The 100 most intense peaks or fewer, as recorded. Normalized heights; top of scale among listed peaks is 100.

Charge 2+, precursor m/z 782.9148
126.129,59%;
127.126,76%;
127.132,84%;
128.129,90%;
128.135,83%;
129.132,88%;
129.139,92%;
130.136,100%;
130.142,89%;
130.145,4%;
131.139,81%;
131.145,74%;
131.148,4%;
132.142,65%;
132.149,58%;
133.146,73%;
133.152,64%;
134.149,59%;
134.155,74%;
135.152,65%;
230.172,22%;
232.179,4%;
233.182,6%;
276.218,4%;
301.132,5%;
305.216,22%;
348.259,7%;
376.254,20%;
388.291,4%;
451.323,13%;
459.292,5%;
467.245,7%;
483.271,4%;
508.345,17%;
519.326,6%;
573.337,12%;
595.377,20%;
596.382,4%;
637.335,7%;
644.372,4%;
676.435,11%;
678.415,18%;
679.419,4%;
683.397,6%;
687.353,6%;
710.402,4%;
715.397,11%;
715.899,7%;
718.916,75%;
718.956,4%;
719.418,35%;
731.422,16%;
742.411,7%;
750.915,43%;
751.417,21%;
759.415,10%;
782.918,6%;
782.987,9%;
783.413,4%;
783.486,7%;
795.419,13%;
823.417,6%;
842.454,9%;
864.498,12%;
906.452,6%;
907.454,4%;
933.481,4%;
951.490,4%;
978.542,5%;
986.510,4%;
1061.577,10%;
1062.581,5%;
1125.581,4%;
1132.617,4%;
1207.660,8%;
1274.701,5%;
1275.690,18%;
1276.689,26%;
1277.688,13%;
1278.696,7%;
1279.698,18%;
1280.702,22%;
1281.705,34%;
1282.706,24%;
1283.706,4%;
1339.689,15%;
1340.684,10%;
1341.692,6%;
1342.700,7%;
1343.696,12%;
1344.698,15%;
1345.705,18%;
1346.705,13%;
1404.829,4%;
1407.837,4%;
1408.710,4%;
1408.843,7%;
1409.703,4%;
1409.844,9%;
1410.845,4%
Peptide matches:
- [+304.2071]-AM[+15.9949]NWM[+15.9949]SGK[+304.2071] | 90%
Theoretical neutral mass: 1563.8035 Da
Backbone bonds with an ion: 6 of 7
Organism: Mus musculus
Order taken from the database: M2-N3
Peaks accounted for:
mz,ion
130.136,reporter
129.139,reporter
128.129,reporter
130.142,reporter
129.132,reporter
127.132,reporter
128.135,reporter
131.139,reporter
127.126,reporter
131.145,reporter
134.155,reporter
133.146,reporter
132.142,reporter
135.152,reporter
133.152,reporter
126.129,reporter
134.149,reporter
132.149,reporter
750.915,prec-CH4SO++
305.216,cleaved tag
751.417,prec-CH4SO++ M+1
376.254,b1
595.377,y3
678.415,y4-CH4SO
508.345,y2
451.323,y1
795.419,a4
864.498,y5-CH4SO
573.337,b3-CH4SO
759.415,b4-CH4SO
637.335,b3
742.411,y4
348.259,a1
823.417,b4
906.452,b5-CH4SO
782.918,prec++
978.542,y6-CH4SO
459.292,b2-CH4SO
679.419,y4-CH4SO M+1
1125.581,y7-CH4SO
907.454,b5-CH4SO M+1
596.382,y3 M+1
131.148,reporter
130.145,reporter
783.413,prec++ M+1

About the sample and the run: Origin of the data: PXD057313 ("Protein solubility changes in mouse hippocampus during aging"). Sample origin: Mus musculus. Sample details: run type: fraction series; material: hippocampus; fraction: 6. The digestion used trypsin. Fragmentation by HCD; spectra measured on Orbitrap Exploris 480.